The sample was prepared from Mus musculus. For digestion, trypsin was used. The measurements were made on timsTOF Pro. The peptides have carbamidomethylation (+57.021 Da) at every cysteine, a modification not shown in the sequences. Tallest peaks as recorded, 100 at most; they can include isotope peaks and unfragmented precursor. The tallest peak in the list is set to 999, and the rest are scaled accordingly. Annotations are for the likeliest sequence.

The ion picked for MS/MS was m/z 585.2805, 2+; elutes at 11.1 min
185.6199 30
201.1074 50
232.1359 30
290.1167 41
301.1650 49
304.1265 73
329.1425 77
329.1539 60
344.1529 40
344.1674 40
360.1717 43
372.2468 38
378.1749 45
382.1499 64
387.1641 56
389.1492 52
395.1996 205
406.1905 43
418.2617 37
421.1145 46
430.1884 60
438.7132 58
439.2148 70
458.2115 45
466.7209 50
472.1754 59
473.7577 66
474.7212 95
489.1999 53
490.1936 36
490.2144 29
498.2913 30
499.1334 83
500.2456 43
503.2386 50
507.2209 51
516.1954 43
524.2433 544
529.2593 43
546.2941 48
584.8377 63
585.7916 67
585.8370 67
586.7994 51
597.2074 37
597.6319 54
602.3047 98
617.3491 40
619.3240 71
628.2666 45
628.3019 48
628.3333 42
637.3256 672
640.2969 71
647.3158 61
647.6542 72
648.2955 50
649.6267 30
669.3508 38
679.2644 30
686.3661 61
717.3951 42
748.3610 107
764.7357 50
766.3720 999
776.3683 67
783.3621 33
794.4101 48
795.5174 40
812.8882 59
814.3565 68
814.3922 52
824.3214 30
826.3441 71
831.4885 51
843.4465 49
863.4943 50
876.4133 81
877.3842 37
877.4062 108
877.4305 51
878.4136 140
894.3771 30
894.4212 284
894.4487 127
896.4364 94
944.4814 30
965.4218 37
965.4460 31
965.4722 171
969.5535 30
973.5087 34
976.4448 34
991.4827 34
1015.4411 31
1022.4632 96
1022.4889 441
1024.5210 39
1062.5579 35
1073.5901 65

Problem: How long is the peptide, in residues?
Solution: Peptide length = 10 residues.

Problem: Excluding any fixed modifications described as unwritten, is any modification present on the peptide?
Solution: No, nothing to report.

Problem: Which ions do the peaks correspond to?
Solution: 232.1359: y2 +GR; 395.1996: y3 +Y; 524.2433: y4 +E; 637.3256: y5 +I; 766.3720: y6 +E; 894.4212: y7 +Q; 965.4722: y8 +A; 1022.4889: y9 +G; 378.1749: y3-NH3; 507.2209: y4-NH3; 619.3240: y5-H2O; 748.3610: y6-H2O; 876.4133: y7-H2O; 877.4062: y7-NH3; 438.7132: y7-H2O++; 439.2148: y7-NH3++; 474.7212: y8-NH3++; 503.2386: y9-NH3++; 387.1641: b4-NH3; 516.1954: b5-NH3; 628.3019: b6-H2O; 329.1425: int(AQE)

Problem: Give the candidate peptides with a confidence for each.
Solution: {"FGAQEIEYGR": "99%"}